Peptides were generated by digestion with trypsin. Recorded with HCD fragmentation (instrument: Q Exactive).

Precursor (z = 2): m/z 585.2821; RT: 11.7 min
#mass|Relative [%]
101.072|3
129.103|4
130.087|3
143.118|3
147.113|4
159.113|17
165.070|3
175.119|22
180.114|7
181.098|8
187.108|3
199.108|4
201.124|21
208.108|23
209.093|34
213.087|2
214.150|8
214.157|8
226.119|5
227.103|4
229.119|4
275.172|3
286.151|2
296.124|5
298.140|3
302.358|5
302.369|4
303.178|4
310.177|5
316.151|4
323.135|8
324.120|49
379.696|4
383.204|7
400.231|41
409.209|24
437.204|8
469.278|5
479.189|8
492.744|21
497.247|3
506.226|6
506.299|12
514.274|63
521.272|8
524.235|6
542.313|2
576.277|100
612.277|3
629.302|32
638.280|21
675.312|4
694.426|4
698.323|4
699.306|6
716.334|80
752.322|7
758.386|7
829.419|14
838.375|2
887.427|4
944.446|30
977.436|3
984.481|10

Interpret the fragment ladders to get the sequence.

With a charge of 2+, the precursor at m/z 585.2821 amounts to 1168.550 Da as a neutral molecule.

Start at 19.018 (water plus a proton) and follow the y series from the C-terminus:
y1 175.119: +156.101 = R
y2 303.178: +128.059 = Q
y3 400.231: +97.053 = P
y4 514.274: +114.043 = N
y5 629.302: +115.028 = D
y6 716.334: +87.032 = S
y7 829.419: +113.085 = L/I
y8 944.446: +115.027 = D
Last y ion to whole peptide (MH+): 225.11 = a gap, perhaps P + Q

Putting the steps together: <gap 225.11>DLSDNPQR. This is not a full sequence. Mass does not tell L from I, so L stands for either.

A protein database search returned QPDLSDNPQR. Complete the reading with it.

225.11 = QP (calculated 225.111)
The peptide's calculated mass is 1168.547 Da.

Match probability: 99%
Fragment annotation:
576.277,p-18(2+)
716.334,y6
514.274,y4
324.120,b3-17
400.231,y3
209.093,b2-17
629.302,y5
944.446,y8
208.108,b2-18
175.119,y1
201.124,int. LS
638.280,b6-18
829.419,y7
323.135,b3-18
437.204,b4-17
383.204,y3-17
752.322,b7-18
524.235,b5-17
699.306,y6-17
226.119,b2
229.119,int. DL
303.178,y2
316.151,int. DLS
698.323,y6-18
101.072,a1
497.247,y4-17
298.140,int. DLS-18
612.277,y5-17
977.436,b9-18
286.151,y2-17
213.087,int. PD